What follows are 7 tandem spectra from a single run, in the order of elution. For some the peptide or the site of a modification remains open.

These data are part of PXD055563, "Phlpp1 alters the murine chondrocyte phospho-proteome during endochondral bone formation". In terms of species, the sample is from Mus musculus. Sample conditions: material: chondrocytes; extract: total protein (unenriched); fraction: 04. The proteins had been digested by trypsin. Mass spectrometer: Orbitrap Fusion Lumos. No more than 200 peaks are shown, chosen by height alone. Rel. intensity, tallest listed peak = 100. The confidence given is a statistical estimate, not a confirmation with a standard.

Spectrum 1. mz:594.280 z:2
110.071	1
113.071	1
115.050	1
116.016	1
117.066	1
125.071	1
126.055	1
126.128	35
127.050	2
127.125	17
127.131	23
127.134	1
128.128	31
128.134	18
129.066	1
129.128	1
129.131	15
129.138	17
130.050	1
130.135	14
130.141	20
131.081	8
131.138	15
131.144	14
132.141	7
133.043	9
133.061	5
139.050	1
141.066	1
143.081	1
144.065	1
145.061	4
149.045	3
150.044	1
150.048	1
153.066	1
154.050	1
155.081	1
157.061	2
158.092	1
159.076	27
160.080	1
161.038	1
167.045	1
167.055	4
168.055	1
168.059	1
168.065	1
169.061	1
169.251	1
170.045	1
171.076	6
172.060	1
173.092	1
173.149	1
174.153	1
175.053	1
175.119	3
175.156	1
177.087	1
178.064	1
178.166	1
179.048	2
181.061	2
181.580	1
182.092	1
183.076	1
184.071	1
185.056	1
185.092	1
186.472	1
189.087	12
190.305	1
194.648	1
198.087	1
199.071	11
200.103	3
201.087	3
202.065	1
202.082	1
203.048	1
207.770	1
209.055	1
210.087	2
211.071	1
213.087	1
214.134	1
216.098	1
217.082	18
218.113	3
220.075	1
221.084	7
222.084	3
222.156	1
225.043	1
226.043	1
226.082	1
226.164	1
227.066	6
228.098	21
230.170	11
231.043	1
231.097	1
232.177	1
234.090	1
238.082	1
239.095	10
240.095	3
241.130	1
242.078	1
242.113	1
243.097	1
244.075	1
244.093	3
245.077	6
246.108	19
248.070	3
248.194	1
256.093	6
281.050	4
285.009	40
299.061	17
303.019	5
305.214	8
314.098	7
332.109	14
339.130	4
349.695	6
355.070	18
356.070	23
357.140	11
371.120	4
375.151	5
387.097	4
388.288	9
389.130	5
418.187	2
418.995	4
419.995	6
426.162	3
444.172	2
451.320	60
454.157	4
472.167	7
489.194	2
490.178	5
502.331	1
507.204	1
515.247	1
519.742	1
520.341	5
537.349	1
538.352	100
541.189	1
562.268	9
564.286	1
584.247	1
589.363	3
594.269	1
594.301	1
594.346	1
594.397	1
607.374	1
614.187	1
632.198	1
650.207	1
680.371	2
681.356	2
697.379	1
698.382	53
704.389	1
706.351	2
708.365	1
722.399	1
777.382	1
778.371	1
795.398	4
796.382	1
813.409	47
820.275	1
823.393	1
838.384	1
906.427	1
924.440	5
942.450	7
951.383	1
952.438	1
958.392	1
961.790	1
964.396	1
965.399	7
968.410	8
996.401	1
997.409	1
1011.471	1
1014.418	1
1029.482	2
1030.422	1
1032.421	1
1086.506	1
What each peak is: [(117.066, "int(GS-CO)"), (126.128, "tag reporter"), (127.050, "int(GS-H2O)"), (127.125, "tag reporter"), (127.131, "tag reporter"), (127.134, "tag reporter"), (128.128, "tag reporter"), (128.134, "tag reporter"), (129.128, "tag reporter"), (129.131, "tag reporter"), (129.138, "tag reporter"), (130.135, "tag reporter"), (130.141, "tag reporter"), (131.138, "tag reporter"), (131.144, "tag reporter"), (132.141, "tag reporter"), (133.043, "immonium C(cam)"), (141.066, "b(2)-H2O"), (145.061, "int(GS)"), (159.076, "b(2)"), (160.080, "b(2) 13C"), (189.087, "int(SE-CO)"), (199.071, "int(SE-H2O)"), (217.082, "int(SE)"), (218.113, "a(3)"), (220.075, "int(C[Carbamidomethyl]S-CO)"), (227.066, "int(ED-H2O)"), (228.098, "b(3)-H2O"), (245.077, "int(ED)"), (246.108, "b(3)"), (248.070, "int(C[Carbamidomethyl]S)"), (305.214, "cleaved tag"), (314.098, "int(SED-H2O)"), (332.109, "int(SED)"), (357.140, "b(4)-H2O"), (375.151, "b(4)"), (389.130, "int(GSED)"), (451.320, "y(1)"), (472.167, "b(5)-H2O"), (490.178, "b(5)"), (515.247, "y(6)²⁺"), (520.341, "y(2)-H2O"), (538.352, "y(2)"), (632.198, "b(6)-H2O"), (650.207, "b(6)"), (680.371, "y(3)-H2O"), (681.356, "y(3)-NH3"), (698.382, "y(3)"), (795.398, "y(4)-H2O"), (796.382, "y(4)-NH3"), (813.409, "y(4)"), (924.440, "y(5)-H2O"), (942.450, "y(5)"), (1011.471, "y(6)-H2O"), (1029.482, "y(6)"), (1086.506, "y(7)")]
Candidate: TGSEDC[Carbamidomethyl]SK[TMTpro]
Match probability: 99%
Share of listed intensity explained: 68%
Neutral mass: 1186.545 Da

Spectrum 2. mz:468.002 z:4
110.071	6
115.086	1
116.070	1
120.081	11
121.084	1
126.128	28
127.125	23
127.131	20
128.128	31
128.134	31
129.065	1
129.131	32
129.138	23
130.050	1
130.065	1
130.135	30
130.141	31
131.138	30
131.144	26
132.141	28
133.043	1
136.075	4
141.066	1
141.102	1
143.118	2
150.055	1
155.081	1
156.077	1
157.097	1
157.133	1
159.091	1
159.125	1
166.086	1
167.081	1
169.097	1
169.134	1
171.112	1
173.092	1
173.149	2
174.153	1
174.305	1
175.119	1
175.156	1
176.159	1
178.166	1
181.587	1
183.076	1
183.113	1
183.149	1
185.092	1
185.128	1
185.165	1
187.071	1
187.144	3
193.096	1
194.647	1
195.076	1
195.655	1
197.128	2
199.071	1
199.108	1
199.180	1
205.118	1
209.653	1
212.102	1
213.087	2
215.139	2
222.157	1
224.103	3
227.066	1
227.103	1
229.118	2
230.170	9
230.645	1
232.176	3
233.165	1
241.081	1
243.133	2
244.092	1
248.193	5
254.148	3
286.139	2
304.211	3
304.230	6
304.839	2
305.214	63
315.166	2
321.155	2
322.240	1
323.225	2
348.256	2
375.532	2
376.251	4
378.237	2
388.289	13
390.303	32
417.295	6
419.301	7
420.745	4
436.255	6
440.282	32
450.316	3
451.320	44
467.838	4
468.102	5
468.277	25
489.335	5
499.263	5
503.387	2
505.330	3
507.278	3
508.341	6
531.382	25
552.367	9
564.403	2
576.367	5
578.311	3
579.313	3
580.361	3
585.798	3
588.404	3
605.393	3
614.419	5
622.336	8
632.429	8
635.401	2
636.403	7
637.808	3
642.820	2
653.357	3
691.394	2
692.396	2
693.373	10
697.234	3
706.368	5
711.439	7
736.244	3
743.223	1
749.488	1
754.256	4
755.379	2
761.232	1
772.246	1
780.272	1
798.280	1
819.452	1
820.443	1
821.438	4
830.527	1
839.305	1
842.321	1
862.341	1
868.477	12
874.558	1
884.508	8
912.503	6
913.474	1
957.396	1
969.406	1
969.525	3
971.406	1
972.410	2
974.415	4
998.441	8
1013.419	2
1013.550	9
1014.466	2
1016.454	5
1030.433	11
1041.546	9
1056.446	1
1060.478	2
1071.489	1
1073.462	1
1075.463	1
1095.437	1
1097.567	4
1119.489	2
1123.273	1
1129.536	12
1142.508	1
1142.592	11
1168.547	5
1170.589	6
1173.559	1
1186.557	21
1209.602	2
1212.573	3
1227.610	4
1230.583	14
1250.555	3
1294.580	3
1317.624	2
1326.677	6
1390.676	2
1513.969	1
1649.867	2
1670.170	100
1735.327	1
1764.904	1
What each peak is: [(126.128, "tag reporter"), (127.125, "tag reporter"), (127.131, "tag reporter"), (128.128, "tag reporter"), (128.134, "tag reporter"), (129.131, "tag reporter"), (129.138, "tag reporter"), (130.135, "tag reporter"), (130.141, "tag reporter"), (131.138, "tag reporter"), (131.144, "tag reporter"), (132.141, "tag reporter"), (305.214, "cleaved tag"), (390.303, "a(1)"), (451.320, "y(1)"), (503.387, "a(2)"), (531.382, "b(2)"), (552.367, "y(2)"), (614.419, "b(3)-H2O"), (632.429, "b(3)"), (635.401, "y(3)-CH4SO"), (884.508, "a(5)"), (912.503, "b(5)"), (1013.550, "a(6)"), (1041.546, "b(6)"), (1060.478, "y(6)-CH4SO"), (1142.592, "a(7)"), (1170.589, "b(7)"), (1173.559, "y(7)-CH4SO"), (1317.624, "b(8)")]
Candidate: [TMTpro]-LITLEEEM[Oxidation]TK[TMTpro] + a calcium ion in place of two protons (+37.947 Da) (site open)
Match probability: 90%
Neutral mass: 1867.979 Da

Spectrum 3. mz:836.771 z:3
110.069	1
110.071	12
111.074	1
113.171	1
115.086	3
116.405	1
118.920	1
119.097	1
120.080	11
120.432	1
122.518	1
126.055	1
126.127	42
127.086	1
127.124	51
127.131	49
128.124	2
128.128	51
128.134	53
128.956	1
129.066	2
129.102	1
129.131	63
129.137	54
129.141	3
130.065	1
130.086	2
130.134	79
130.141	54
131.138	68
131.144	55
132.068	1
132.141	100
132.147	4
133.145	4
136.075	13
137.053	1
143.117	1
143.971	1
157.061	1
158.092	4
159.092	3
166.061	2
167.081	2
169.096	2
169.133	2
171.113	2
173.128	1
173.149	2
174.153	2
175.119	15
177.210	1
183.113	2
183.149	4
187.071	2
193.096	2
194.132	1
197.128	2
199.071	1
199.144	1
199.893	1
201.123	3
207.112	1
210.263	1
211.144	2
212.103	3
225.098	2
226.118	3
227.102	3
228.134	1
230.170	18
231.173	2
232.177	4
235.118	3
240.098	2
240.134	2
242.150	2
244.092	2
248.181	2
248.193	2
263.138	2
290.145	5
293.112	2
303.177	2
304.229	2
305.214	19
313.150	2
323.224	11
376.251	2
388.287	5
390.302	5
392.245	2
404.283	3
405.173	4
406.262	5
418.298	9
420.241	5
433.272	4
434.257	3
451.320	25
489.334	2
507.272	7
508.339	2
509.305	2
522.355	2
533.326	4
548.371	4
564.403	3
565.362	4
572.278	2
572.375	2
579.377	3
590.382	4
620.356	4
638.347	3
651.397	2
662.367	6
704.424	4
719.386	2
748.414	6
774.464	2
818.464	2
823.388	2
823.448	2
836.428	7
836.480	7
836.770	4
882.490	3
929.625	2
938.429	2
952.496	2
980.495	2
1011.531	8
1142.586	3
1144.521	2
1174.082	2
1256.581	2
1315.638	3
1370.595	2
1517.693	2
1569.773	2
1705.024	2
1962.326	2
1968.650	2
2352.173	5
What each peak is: [(120.080, "immonium F"), (126.127, "tag reporter"), (127.124, "tag reporter"), (127.131, "tag reporter"), (128.124, "tag reporter"), (128.128, "tag reporter"), (128.134, "tag reporter"), (129.131, "tag reporter"), (129.137, "tag reporter"), (129.141, "tag reporter"), (130.134, "tag reporter"), (130.141, "tag reporter"), (131.138, "tag reporter"), (131.144, "tag reporter"), (132.141, "tag reporter"), (132.147, "tag reporter"), (133.145, "tag reporter"), (158.092, "y(1)-NH3"), (175.119, "y(1)"), (290.145, "y(2)"), (305.214, "cleaved tag"), (392.245, "b(1)"), (405.173, "y(3)"), (507.272, "b(2)"), (620.356, "b(3)"), (748.414, "b(4)"), (952.496, "y(5)"), (980.495, "b(6)"), (1315.638, "y(8)")]
Candidate: [TMTpro]-SDLQMTVLSFEK[TMTpro]DDDR as its M+1 isotope
Match probability: 99%
Share of listed intensity explained: 70%
Neutral mass: 2507.291 Da (M+1 peak)

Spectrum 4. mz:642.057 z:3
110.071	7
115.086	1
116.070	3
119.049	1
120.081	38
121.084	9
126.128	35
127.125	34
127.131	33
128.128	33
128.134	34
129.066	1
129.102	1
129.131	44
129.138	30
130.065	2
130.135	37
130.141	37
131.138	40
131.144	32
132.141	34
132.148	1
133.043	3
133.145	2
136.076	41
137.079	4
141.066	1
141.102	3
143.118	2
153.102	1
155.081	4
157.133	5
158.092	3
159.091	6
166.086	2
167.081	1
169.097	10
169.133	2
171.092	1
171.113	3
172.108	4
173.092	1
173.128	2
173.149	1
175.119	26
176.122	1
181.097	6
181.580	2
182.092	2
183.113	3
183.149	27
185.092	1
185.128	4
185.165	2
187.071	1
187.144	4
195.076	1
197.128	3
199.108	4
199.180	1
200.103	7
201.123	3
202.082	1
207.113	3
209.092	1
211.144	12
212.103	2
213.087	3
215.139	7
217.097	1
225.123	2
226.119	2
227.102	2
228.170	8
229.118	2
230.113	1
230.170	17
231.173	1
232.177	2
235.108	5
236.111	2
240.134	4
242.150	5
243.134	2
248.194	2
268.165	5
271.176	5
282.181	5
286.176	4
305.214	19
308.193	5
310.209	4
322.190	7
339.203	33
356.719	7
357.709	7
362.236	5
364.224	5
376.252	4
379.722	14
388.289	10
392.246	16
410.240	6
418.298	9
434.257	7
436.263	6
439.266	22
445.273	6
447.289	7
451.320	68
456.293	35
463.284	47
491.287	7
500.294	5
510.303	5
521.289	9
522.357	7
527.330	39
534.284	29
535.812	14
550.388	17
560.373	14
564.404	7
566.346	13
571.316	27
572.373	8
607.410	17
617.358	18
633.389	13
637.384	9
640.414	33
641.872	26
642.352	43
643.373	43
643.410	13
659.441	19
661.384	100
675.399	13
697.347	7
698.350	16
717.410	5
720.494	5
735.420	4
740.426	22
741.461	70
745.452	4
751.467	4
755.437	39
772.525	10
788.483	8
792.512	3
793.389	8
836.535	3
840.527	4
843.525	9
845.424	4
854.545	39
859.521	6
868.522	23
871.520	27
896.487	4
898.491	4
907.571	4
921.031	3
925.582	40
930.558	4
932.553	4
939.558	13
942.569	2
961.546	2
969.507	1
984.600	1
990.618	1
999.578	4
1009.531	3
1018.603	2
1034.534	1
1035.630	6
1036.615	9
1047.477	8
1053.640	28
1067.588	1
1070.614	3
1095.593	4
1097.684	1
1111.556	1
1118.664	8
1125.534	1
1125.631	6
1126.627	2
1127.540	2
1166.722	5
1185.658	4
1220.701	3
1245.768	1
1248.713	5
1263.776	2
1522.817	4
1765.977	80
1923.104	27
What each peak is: [(126.128, "tag reporter"), (127.125, "tag reporter"), (127.131, "tag reporter"), (128.128, "tag reporter"), (128.134, "tag reporter"), (129.131, "tag reporter"), (129.138, "tag reporter"), (130.135, "tag reporter"), (130.141, "tag reporter"), (131.138, "tag reporter"), (131.144, "tag reporter"), (132.141, "tag reporter"), (132.148, "tag reporter"), (133.145, "tag reporter"), (158.092, "y(1)-NH3"), (175.119, "y(1)"), (176.122, "y(1) 13C"), (240.134, "int(APA)"), (268.165, "int(ALT-H2O)"), (271.176, "y(2)-NH3"), (282.181, "int(LAP)"), (286.176, "int(ALT)"), (305.214, "cleaved tag"), (339.203, "int(PIQ)"), (392.246, "b(1)"), (410.240, "int(PIQA)"), (439.266, "y(4)-NH3"), (445.273, "b(2)-H2O"), (456.293, "y(4)"), (463.284, "b(2)"), (510.303, "y(5)-NH3"), (527.330, "y(5)"), (633.389, "a(4)"), (640.414, "y(6)"), (661.384, "b(4)"), (740.426, "b(5)-H2O"), (741.461, "y(7)"), (836.535, "y(8)-H2O"), (843.525, "a(6)"), (854.545, "y(8)"), (871.520, "b(6)"), (907.571, "y(9)-H2O"), (925.582, "y(9)"), (999.578, "b(7)"), (1035.630, "y(10)-H2O"), (1036.615, "y(10)-NH3"), (1053.640, "y(10)"), (1070.614, "b(8)"), (1166.722, "y(11)"), (1245.768, "y(12)-H2O"), (1263.776, "y(12)")]
Candidate: [TMTpro]-SAPTPIQALTLAPAIR
Match probability: 99%
Share of listed intensity explained: 48%
Neutral mass: 1923.149 Da

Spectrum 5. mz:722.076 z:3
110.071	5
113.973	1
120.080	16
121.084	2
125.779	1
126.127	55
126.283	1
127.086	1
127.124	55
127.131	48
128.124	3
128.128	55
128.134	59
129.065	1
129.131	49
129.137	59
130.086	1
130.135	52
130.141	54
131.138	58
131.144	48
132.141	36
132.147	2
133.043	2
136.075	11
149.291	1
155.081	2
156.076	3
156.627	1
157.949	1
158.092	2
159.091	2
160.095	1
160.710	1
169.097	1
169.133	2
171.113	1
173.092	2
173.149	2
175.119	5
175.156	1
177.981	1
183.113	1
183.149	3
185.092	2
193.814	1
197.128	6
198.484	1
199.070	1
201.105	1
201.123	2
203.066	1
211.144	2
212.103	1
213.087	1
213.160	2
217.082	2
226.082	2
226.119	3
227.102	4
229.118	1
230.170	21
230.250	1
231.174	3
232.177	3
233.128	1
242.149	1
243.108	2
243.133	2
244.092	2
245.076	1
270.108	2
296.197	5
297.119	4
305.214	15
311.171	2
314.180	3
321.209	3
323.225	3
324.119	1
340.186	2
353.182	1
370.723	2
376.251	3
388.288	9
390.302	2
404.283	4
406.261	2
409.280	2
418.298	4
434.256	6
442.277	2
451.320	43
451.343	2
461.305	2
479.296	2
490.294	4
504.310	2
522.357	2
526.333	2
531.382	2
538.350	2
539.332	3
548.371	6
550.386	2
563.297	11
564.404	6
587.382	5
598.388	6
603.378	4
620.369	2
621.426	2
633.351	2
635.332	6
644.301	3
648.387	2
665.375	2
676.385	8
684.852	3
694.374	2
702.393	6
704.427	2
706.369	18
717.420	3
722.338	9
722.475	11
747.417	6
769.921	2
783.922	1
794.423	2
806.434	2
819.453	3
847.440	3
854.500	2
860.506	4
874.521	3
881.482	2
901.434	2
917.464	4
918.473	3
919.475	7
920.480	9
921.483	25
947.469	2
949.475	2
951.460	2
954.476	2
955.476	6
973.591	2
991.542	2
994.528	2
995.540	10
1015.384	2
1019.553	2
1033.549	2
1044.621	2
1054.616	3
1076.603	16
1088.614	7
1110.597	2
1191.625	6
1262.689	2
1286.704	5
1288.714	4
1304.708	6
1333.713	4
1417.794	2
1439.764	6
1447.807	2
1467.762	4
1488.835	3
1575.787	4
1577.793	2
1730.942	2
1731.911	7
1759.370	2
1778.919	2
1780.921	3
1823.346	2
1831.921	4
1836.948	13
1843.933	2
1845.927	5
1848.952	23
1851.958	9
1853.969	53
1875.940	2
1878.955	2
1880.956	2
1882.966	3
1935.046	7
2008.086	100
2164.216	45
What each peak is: [(120.080, "immonium F"), (121.084, "immonium F 13C"), (126.127, "tag reporter"), (127.124, "tag reporter"), (127.131, "tag reporter"), (128.124, "tag reporter"), (128.128, "tag reporter"), (128.134, "tag reporter"), (129.131, "tag reporter"), (129.137, "tag reporter"), (130.135, "tag reporter"), (130.141, "tag reporter"), (131.138, "tag reporter"), (131.144, "tag reporter"), (132.141, "tag reporter"), (132.147, "tag reporter"), (305.214, "cleaved tag"), (406.261, "a(1)"), (434.256, "b(1)"), (451.320, "y(1)"), (490.294, "y(6)-H2O²⁺"), (563.297, "b(2)"), (598.388, "y(2)"), (648.387, "a(3)"), (676.385, "b(3)"), (747.417, "b(4)"), (860.506, "b(5)"), (973.591, "b(6)"), (1054.616, "y(7)"), (1110.597, "b(7)"), (1191.625, "y(8)"), (1286.704, "y(9)-H2O"), (1304.708, "y(9)"), (1417.794, "y(10)"), (1439.764, "a(11)"), (1467.762, "b(11)"), (1488.835, "y(11)"), (1730.942, "y(13)"), (2164.216, "parent")]
Candidate: [TMTpro]-EELALLDGSNVVFK[TMTpro] with a sodium ion in place of a proton (+21.982 Da); the site is not settled
Match probability: 90%
Neutral mass: 2163.206 Da

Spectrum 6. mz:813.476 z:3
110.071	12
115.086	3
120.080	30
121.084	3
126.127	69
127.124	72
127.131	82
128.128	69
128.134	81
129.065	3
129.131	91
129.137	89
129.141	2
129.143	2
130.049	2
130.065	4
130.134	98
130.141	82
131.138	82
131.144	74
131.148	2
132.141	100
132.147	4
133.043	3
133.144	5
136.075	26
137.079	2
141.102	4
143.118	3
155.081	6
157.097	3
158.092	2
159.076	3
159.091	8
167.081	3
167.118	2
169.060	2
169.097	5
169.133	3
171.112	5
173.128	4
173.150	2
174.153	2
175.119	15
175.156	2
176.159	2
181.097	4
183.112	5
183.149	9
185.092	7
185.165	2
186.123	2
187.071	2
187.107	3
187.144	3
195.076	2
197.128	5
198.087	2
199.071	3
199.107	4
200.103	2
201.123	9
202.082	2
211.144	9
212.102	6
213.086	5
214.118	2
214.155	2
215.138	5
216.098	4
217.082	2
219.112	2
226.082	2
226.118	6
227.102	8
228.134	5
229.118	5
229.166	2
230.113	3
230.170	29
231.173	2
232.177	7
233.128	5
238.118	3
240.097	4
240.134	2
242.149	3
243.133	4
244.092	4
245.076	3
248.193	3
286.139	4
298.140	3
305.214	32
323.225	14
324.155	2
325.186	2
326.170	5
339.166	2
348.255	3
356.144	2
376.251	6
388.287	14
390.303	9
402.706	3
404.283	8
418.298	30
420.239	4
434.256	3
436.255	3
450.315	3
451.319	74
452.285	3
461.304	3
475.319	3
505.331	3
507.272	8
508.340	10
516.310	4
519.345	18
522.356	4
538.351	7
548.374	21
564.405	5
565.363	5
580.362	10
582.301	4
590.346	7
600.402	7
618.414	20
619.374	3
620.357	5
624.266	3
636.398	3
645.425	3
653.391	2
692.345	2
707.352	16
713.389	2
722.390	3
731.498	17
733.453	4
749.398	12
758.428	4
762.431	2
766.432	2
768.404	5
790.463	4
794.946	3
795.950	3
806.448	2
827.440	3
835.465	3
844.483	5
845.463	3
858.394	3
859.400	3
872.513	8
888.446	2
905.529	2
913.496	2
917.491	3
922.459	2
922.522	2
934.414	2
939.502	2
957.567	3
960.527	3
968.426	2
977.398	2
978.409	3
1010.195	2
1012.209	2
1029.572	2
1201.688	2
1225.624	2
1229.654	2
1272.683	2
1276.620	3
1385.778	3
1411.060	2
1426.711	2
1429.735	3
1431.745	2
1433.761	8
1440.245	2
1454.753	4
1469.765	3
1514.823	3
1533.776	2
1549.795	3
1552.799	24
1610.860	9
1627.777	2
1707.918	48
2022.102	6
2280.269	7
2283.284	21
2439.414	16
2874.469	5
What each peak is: [(126.127, "tag reporter"), (127.124, "tag reporter"), (127.131, "tag reporter"), (128.128, "tag reporter"), (128.134, "tag reporter"), (129.131, "tag reporter"), (129.137, "tag reporter"), (129.141, "tag reporter"), (129.143, "tag reporter"), (130.134, "tag reporter"), (130.141, "tag reporter"), (131.138, "tag reporter"), (131.144, "tag reporter"), (131.148, "tag reporter"), (132.141, "tag reporter"), (132.147, "tag reporter"), (133.144, "tag reporter"), (305.214, "cleaved tag"), (390.303, "a(1)"), (418.298, "b(1)"), (451.319, "y(1)"), (519.345, "b(2)"), (600.402, "b(3)-H2O"), (618.414, "b(3)"), (619.374, "y(3)-NH3"), (636.398, "y(3)"), (731.498, "b(4)"), (845.463, "y(13)-H2O²⁺"), (1610.860, "y(12)"), (1707.918, "y(13)")]
Candidate: [TMTpro]-LTVLPPELGNLDLTGQK[TMTpro] with a sodium ion in place of a proton (+21.982 Da); the site is not settled
Match probability: 40%
Neutral mass: 2437.406 Da

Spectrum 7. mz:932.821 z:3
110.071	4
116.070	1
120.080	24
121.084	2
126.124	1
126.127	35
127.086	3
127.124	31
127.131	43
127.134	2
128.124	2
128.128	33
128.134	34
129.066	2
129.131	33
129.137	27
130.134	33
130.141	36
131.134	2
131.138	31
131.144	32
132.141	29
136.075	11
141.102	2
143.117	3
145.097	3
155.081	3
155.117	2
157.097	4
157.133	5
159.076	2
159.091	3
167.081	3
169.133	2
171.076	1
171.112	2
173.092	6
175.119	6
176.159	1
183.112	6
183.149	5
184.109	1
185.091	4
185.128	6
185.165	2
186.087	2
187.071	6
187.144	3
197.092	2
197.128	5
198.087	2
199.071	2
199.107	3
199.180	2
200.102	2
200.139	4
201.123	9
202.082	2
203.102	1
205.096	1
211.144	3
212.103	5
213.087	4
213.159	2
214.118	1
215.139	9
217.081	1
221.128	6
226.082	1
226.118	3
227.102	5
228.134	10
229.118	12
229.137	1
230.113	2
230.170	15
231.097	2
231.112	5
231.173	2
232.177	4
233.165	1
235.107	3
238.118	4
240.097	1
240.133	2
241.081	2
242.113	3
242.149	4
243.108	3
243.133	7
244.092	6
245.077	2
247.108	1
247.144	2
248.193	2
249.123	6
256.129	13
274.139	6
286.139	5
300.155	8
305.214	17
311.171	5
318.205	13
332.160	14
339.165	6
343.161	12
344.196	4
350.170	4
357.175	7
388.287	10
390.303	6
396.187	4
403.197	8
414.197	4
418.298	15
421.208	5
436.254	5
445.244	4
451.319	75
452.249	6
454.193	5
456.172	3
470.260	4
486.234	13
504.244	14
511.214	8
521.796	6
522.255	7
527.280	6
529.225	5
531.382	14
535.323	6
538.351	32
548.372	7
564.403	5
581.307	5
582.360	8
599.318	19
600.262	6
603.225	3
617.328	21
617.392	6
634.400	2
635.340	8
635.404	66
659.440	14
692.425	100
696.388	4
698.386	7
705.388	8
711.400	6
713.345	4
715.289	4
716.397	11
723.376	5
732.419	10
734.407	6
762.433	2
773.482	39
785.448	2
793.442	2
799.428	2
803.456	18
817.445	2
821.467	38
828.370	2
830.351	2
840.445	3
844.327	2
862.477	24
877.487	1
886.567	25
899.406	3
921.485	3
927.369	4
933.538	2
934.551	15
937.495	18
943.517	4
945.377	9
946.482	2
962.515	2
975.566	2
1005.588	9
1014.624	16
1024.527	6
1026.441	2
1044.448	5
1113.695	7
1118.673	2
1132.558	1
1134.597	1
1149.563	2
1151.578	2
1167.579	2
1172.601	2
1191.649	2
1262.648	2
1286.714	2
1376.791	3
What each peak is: [(120.080, "immonium F"), (121.084, "immonium F 13C"), (126.124, "tag reporter"), (126.127, "tag reporter"), (127.124, "tag reporter"), (127.131, "tag reporter"), (127.134, "tag reporter"), (128.124, "tag reporter"), (128.128, "tag reporter"), (128.134, "tag reporter"), (129.066, "int(AG)"), (129.131, "tag reporter"), (129.137, "tag reporter"), (130.134, "tag reporter"), (130.141, "tag reporter"), (131.134, "tag reporter"), (131.138, "tag reporter"), (131.144, "tag reporter"), (132.141, "tag reporter"), (143.117, "int(GL-CO)"), (145.097, "a(2)"), (155.081, "b(2)-H2O"), (157.097, "int(PS-CO)"), (157.133, "int(LA-CO)"), (159.076, "int(DA-CO)"), (167.081, "int(PS-H2O)"), (171.112, "int(GL)"), (173.092, "b(2)"), (183.112, "int(VT-H2O)"), (185.091, "int(PS)"), (185.128, "int(LA)"), (185.165, "int(IV-CO)"), (187.071, "int(DA)"), (187.144, "int(TI-CO)"), (197.128, "int(TI-H2O)"), (201.123, "int(VT)"), (203.102, "int(TE-CO)"), (213.087, "int(TE-H2O)"), (213.159, "int(IV)"), (215.139, "int(TI)"), (217.081, "int(ED-CO)"), (221.128, "int(TF-CO)"), (228.134, "int(GGL)"), (229.118, "int(LD)"), (229.137, "int(GGL) 13C"), (231.097, "int(TE)"), (231.112, "int(TF-H2O)"), (242.113, "int(GPS)"), (243.133, "int(IE)"), (244.092, "int(DAG)"), (245.077, "int(ED)"), (249.123, "int(TF)"), (256.129, "b(3)-H2O"), (274.139, "b(3)"), (286.139, "int(GLD)"), (300.155, "int(DLA)"), (305.214, "cleaved tag"), (318.205, "y(3)²⁺"), (332.160, "int(TFT-H2O)"), (343.161, "int(GGLD)"), (350.170, "int(TFT)"), (357.175, "int(EGGL)"), (403.197, "b(4)-H2O"), (421.208, "b(4)"), (451.319, "y(1)"), (504.244, "b(5)-H2O"), (522.255, "b(5)"), (538.351, "y(2)"), (617.328, "b(6)-H2O"), (617.392, "y(3)-H2O"), (635.340, "b(6)"), (635.404, "y(3)"), (692.425, "y(4)"), (716.397, "b(7)-H2O"), (734.407, "b(7)"), (803.456, "y(5)-H2O"), (817.445, "b(8)-H2O"), (821.467, "y(5)"), (934.551, "y(6)"), (946.482, "b(9)-H2O"), (1005.588, "y(7)"), (1118.673, "y(8)"), (1132.558, "b(11)-H2O")]
Candidate: TATFTIVTEDAGEGGLDLAIEGPSK[TMTpro]
Match probability: 99%
Share of listed intensity explained: 66%
Neutral mass: 2795.441 Da